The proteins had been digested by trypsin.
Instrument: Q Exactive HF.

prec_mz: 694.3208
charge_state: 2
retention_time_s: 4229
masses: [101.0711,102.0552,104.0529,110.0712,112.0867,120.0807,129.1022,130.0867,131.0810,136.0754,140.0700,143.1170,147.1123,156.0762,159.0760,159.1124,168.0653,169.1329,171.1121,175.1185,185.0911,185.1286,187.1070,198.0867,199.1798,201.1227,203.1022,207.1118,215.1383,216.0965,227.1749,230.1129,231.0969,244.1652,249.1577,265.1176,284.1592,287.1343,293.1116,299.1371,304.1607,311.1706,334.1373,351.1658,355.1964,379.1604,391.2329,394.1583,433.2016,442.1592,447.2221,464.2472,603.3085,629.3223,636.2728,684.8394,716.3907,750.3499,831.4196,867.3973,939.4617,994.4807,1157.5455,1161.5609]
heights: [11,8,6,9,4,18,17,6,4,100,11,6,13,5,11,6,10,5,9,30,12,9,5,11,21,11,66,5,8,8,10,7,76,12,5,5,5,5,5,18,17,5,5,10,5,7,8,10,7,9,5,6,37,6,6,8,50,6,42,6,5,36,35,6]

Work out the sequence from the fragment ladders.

Precursor at m/z 694.3208 and 2+, hence neutral mass 1386.627 Da.

y ladder (C-terminus first), start = water + proton (19.018):
y1 175.1185: +156.1007 = R
y2 304.1607: +129.0422 = E
y3 433.2016: +129.0409 = E
y5 603.3085: +170.1069 = a mass that would fit A + V, or G + L/I
y6 716.3907: +113.0822 = L/I
y7 831.4196: +115.0289 = D
y8 994.4807: +163.0611 = Y
y9 1157.5455: +163.0648 = Y
MH+ minus the last y ion: 230.09 = a mass that would fit E + T

Beginning at a proton (1.007), read the b ions from the N-terminus:
b2 231.0969: +230.0896 = a mass that would fit E + T, or M + V
b3 394.1583: +163.0614 = Y

Reading, N- to C-terminus: <gap 230.0896>YYDL<gap 170.1069>EER (unresolved stretches are given as masses). Leu and Ile weigh the same, so both are written L.

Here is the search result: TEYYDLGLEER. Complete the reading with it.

230.0896: TE, 230.090 by calculation
170.1069: GL, 170.106 by calculation
The whole peptide comes to 1386.630 Da, against 1386.627 measured.

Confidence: 0.99
Labelled peaks:
- 102.0552: imm(E)
- 112.0867: imm(R-NH3)
- 136.0754: imm(Y)
- 143.1170: internal-LG-CO
- 171.1121: internal-LG
- 175.1185: y(1)
- 203.1022: a(2)
- 231.0969: b(2)
- 265.1176: internal-EY-CO
- 287.1343: y(2)-NH3
- 293.1116: internal-EY
- 304.1607: y(2)
- 394.1583: b(3)
- 433.2016: y(3)
- 442.1592: internal-YYD
- 603.3085: y(5)
- 716.3907: y(6)
- 831.4196: y(7)
- 994.4807: y(8)
- 1157.5455: y(9)